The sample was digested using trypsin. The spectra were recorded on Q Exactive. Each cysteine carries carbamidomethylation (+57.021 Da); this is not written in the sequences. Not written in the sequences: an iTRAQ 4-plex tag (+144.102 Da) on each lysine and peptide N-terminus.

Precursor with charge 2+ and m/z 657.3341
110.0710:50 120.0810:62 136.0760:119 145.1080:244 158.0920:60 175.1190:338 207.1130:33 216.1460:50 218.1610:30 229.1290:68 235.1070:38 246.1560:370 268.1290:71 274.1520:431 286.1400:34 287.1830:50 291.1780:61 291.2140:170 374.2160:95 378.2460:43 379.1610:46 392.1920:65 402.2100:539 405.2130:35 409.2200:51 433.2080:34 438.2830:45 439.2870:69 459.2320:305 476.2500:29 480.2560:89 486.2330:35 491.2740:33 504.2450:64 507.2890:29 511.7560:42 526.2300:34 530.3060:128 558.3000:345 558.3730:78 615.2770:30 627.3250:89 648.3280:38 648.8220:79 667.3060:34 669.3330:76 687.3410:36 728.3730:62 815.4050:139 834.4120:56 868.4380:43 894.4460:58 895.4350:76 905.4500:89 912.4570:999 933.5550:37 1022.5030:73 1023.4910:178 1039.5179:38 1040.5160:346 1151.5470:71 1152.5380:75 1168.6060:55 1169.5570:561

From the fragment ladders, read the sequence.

The 2+ precursor ion, m/z 657.3341, has neutral mass 1312.654 Da.

For the y series, read from the C-terminus and start from water plus a proton (19.018):
y1 175.1190: +156.1012 = R
y2 246.1560: +71.0370 = A
y3 409.2200: +163.0640 = Y
y4 480.2560: +71.0360 = A
y5 627.3250: +147.0690 = F
y6 728.3730: +101.0480 = T
y7 815.4050: +87.0320 = S
y8 912.4570: +97.0520 = P
y9 1040.5160: +128.0590 = Q
Between the last y ion and the whole peptide (MH+): 273.14 = E with the terminal +144.10

b ions read from the N-terminal end; the starting point is a proton (1.007):
b1 274.1520: +273.1447 = E with the terminal +144.10
b2 402.2100: +128.0580 = Q
b(n) 687.3410: +285.1310 = a gap, perhaps E + R, or V + W
b(n) 834.4120: +147.0710 = F
b(n) 905.4500: +71.0380 = A
The gap from the last b ion to the whole peptide (MH+, less water) is 390.20, which corresponds to an open gap

Matched peptide: EQPSTFAYAR. Calculated mass: 1312.653 Da.

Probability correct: 99%
Annotated peaks: 120.0810 [imm F], 136.0760 [imm Y], 145.1080 [cleaved tag], 158.0920 [y1-NH3+], 175.1190 [y1+], 207.1130 [AY-CO internal], 229.1290 [y2-NH3+], 235.1070 [AY internal], 246.1560 [y2+], 268.1290 [PST-H2O internal], 274.1520 [b1+], 286.1400 [PST internal], 374.2160 [a2+], 392.1920 [y3-NH3+], 402.2100 [b2+], 409.2200 [y3+], 433.2080 [PSTF internal], 480.2560 [y4+], 504.2450 [PSTFA internal], 511.7560 [y9-H2O++], 627.3250 [y5+], 648.3280 [parent-H2O++], 648.8220 [parent-NH3++], 667.3060 [PSTFAY internal], 669.3330 [b5-H2O+], 687.3410 [b5+], 728.3730 [y6+], 815.4050 [y7+], 834.4120 [b6+], 894.4460 [y8-H2O+], 895.4350 [y8-NH3+], 905.4500 [b7+], 912.4570 [y8+], 1022.5030 [y9-H2O+], 1023.4910 [y9-NH3+], 1040.5160 [y9+]